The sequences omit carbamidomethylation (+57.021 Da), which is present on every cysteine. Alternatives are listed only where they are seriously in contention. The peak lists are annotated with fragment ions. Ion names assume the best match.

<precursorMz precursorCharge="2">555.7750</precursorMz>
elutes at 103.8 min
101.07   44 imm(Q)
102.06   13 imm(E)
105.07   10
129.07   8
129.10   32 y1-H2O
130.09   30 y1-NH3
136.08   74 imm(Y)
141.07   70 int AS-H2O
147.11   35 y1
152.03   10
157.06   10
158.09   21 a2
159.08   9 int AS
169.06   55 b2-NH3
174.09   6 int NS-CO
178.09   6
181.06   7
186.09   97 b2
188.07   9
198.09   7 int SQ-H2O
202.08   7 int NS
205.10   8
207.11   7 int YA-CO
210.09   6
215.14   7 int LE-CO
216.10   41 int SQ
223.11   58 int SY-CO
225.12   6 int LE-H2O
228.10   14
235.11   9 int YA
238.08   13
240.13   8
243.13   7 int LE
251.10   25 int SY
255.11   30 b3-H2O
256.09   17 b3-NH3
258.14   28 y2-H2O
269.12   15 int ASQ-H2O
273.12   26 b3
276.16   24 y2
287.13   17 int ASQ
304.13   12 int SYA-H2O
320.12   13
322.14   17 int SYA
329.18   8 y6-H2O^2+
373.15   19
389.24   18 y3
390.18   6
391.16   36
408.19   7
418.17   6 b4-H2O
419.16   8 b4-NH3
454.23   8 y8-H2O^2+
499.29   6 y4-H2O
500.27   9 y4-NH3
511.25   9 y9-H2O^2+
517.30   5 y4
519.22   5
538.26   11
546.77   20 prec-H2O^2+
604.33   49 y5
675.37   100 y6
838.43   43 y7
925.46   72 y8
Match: ANSYASQLEK
P(correct): 0.99
Modifications: none
Chemical formula: C47H75N13O18
Monoisotopic mass: 1109.5353 Da
Precursor mass error: +0.1 ppm
Bond coverage: 8 of 9
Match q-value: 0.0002
Precursor neutral mass: 1109.535 Da
Order not shown by the fragments: A1-N2

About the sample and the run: In terms of species, the sample is from Brugia malayi. Recorded for this sample: material: whole worms; time: adult male; treatment: PNGase F deglycosylation in 18O water; extract: total tryptic peptides (no enrichment). The sample was digested using trypsin. These spectra were measured on Q Exactive.